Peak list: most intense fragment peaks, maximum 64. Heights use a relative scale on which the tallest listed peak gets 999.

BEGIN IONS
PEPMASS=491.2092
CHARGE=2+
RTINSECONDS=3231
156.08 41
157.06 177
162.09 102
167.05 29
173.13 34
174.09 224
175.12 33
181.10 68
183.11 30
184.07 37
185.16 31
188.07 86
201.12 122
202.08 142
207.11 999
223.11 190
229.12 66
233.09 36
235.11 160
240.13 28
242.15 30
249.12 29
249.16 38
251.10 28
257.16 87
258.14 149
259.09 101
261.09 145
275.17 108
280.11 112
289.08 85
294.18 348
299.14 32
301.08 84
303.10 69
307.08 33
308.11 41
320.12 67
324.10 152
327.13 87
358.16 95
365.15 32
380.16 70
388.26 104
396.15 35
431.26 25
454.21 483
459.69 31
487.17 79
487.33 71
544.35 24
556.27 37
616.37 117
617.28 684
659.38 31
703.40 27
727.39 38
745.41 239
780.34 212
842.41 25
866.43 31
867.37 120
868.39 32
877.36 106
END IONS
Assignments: 294.18 y2, 454.21 y3, 617.28 y4, 780.34 y5, 867.37 y6, 202.08 b2, 365.15 b3, 184.07 b2-H2O, 174.09 a2, 487.17 internal YYC(+57.02)
Leading candidate: NSYYC(+57.02)FK
Assignment confidence: 0.99
Alternative assignments: -
PTMs: carbamidomethylation on C5
Share of listed intensity explained: 33%
Cleavages seen: 5 of 6
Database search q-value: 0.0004
Precursor neutral mass: 980.404 Da
Residues whose order the peaks leave open: F6-K7

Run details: Experimental condition: organism: Thalassiosira pseudonana; strain: CCMP1335; material: whole cells; treatment: cobalt added (no zinc); time: log phase; medium: EDTA-buffered trace metal seawater medium. Protein cleavage by trypsin. The instrument in this experiment was Q Exactive.